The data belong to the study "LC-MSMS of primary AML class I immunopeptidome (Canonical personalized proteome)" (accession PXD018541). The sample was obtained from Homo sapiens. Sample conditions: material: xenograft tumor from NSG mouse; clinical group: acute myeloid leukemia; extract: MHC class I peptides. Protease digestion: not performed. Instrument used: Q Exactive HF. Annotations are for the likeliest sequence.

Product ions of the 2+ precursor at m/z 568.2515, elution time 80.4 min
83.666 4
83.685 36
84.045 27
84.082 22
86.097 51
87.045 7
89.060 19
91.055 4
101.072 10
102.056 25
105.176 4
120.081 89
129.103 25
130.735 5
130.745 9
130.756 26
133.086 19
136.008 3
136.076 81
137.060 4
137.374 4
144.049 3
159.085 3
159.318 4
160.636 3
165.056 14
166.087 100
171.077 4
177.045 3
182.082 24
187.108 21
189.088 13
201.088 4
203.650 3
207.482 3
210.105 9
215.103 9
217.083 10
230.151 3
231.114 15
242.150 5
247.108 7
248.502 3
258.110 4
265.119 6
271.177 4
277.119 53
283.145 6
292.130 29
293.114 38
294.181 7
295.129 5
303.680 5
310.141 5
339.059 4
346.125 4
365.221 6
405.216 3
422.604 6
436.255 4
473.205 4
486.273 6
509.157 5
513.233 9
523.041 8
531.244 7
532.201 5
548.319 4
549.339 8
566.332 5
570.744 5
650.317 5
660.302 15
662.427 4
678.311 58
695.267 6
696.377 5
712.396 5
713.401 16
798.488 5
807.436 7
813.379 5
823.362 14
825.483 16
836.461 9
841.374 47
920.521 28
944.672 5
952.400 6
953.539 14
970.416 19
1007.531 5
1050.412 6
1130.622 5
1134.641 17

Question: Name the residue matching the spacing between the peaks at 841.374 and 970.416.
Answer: Taking the difference yields 129.042, in agreement with glutamate (E), residue mass 129.043.

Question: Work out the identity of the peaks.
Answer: 84.045 E-H2O immonium, 84.082 K-NH3 immonium, 102.056 E immonium, 120.081 F immonium, 136.076 Y immonium, 166.087 y1, 230.151 a2, 277.119 y2-H2O, 295.129 y2, 513.233 b5-H2O, 531.244 b5, 650.317 a6, 660.302 b6-H2O, 678.311 b6, 813.379 a7, 823.362 b7-H2O, 841.374 b7, 952.400 b8-H2O, 970.416 b8

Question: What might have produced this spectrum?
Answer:
  KEDGTFYEF (99%)
Probably mixed in: DVIERVIQY (2+), giving 182.082 y1, 215.103 b2, 310.141 y2, 712.396 b6, 807.436 y6, 825.483 b7, 920.521 y7, 953.539 b8